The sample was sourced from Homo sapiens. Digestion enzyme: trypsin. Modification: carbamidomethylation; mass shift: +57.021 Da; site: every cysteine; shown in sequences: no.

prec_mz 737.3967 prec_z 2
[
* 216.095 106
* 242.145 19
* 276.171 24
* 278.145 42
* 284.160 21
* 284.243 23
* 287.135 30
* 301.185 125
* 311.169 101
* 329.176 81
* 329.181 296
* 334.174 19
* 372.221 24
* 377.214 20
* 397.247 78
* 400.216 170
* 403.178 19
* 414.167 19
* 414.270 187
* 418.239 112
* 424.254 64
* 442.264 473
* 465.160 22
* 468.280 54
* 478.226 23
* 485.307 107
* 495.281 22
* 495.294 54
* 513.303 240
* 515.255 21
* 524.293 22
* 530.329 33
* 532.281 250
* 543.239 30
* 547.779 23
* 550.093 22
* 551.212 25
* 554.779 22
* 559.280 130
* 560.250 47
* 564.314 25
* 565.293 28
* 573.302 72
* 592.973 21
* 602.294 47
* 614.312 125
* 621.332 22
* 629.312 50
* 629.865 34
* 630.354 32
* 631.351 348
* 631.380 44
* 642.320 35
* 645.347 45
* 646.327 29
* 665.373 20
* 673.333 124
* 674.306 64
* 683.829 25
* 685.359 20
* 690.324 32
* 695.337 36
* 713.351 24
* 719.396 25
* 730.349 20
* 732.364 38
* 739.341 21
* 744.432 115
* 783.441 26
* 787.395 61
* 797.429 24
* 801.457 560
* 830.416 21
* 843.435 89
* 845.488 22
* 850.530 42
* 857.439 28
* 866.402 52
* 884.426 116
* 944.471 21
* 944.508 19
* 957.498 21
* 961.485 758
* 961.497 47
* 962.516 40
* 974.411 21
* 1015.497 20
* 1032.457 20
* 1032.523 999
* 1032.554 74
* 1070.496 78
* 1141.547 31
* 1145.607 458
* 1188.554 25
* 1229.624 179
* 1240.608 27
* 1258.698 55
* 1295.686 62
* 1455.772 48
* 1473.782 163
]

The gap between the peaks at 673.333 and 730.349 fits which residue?
The observed gap, 57.016, agrees with the residue mass of glycine (G), 57.021.

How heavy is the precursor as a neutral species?
The expression (m/z − 1.00728) × 2 evaluates to 1472.779 Da.

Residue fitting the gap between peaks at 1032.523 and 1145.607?
Spacing 113.084 -> leucine or isoleucine (L/I), residue mass 113.084.

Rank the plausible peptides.
* SGALLACGIVNSGVR	99%

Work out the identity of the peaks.
418.239	y4
532.281	y5
631.351	y6
744.432	y7
801.457	y8
961.485	y9
1032.523	y10
1145.607	y11
573.302	y11 2+
1258.698	y12
665.373	y13 2+
216.095	b3
329.181	b4
442.264	b5
513.303	b6
673.333	b7
730.349	b8
843.435	b9
515.255	y5-NH3
783.441	y8-H2O
1015.497	y10-NH3
621.332	y12-NH3 2+
685.359	y14-NH3 2+
311.169	b4-H2O
424.254	b5-H2O
495.294	b6-H2O
301.185	a4
414.270	a5
485.307	a6
1473.782	precursor

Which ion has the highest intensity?
The peak at m/z 1032.523 is y10: the last 10 residues (ACGIVNSGVR), charge 1+.

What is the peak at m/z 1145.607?
m/z 1145.607, ion y11, the last 11 residues (LACGIVNSGVR), charge 1+.

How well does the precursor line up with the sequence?
The theoretical value, m/z 737.3958, yields a relative error of +1.3 ppm.

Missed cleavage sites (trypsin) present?
No missed sites.